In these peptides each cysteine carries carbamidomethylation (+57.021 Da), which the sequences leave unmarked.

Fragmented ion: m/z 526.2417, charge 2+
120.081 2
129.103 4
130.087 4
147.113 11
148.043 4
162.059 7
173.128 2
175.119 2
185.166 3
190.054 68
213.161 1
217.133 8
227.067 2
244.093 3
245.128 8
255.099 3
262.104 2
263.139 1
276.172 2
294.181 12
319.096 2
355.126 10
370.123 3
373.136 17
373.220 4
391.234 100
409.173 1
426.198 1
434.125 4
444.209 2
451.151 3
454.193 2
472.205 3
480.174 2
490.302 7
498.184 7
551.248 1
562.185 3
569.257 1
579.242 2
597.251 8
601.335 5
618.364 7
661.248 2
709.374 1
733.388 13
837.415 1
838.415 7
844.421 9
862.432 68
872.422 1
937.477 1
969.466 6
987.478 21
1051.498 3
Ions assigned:
120.081	imm F
129.103	y1-H2O
130.087	y1-NH3
147.113	y1
162.059	a1
190.054	b1
217.133	int PF-CO
244.093	int DQ
245.128	int PF
255.099	b2-CH4SO
276.172	y2-H2O
294.181	y2
319.096	b2
355.126	int EDQ-H2O
370.123	b3-CH4SO
373.136	int EDQ
391.234	y3
434.125	b3
472.205	int EDQV
490.302	y4
498.184	b4-CH4SO
562.185	b4
597.251	b5-CH4SO
601.335	y5-NH3
618.364	y5
661.248	b5
733.388	y6
844.421	y7-H2O
862.432	y7
Best match: (+42.01)-M(+15.99)EDQVPFK, very strong, 99%
Precursor error: -0.3 ppm
Intensity explained: 84%
Cleavages seen: 7 of 7
Measured neutral mass: 1050.469 Da
Order taken from the database: none

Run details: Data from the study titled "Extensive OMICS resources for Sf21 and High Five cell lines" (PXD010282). Organisms in this study: Spodoptera frugiperda and Trichoplusia ni. Digestion protease: trypsin. These are deconvoluted peaks, so an ion of higher charge, the precursor included, can appear at its 1+ m/z.